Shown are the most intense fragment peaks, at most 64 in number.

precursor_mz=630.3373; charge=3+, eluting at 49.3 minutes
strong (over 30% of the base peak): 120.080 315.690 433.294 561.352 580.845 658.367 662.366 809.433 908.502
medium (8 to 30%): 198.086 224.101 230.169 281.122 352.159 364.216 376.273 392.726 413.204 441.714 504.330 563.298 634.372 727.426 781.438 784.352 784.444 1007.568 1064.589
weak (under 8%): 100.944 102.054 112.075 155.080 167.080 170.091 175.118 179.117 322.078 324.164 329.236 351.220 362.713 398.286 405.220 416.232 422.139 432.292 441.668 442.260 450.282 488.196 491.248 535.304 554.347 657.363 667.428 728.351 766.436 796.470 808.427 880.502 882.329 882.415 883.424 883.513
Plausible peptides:
  (+229.16)-GEFVFVVGPS(+79.97)GAGK(+229.16)	0.99
Mods: a TMT 6/10/11-plex tag on the N-terminus, phosphorylation on S10 and a TMT 6/10/11-plex tag on K14
Elemental formula: C79[13C]8H136N17[15N]2O25P
Calculated monoisotopic mass: 1887.9901 Da
Mass error: -0.0 ppm
Explained intensity: 72%
Species: Clostridium acetobutylicum
Measured neutral mass: 1887.990 Da
Stretches of unproven order: G1-E2
Ions assigned: 376.273 = y1, 433.294 = y2, 504.330 = y3, 561.352 = y4, 728.351 = y5, 413.204 = y6++, 882.415 = y7, 441.714 = y7++, 491.248 = y8++, 416.232 = b2, 563.298 = b3, 662.366 = b4, 809.433 = b5, 908.502 = b6, 1007.568 = b7, 1064.589 = b8, 315.690 = y5-H3PO4++, 727.426 = y6-H3PO4, 364.216 = y6-H3PO4++, 784.444 = y7-H3PO4, 392.726 = y7-H3PO4++, 883.513 = y8-H3PO4, 442.260 = y8-H3PO4++, 535.304 = a3, 634.372 = a4, 781.438 = a5, 880.502 = a6, 155.080 = internal GP, 322.078 = internal GPS(+79.97), 102.054 = imm. E, 120.080 = imm. F, 230.169 = tag ion

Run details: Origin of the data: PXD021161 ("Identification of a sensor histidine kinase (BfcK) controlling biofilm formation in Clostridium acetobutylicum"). Species: Clostridium acetobutylicum. Phosphoproteomic comparison of Clostridium acetobutylicum strains, including a histidine kinase (bfcK) disruptant that loses biofilm formation, grown in P2 medium. Cells were sampled at 12 h (exponential) and 36 h (solventogenesis) and analysed by TMT-labelled proteomics and phosphoproteomics. Recorded for this sample: medium: P2 fermentation medium. For digestion, trypsin was used. Spectra were recorded on Q Exactive using HCD fragmentation.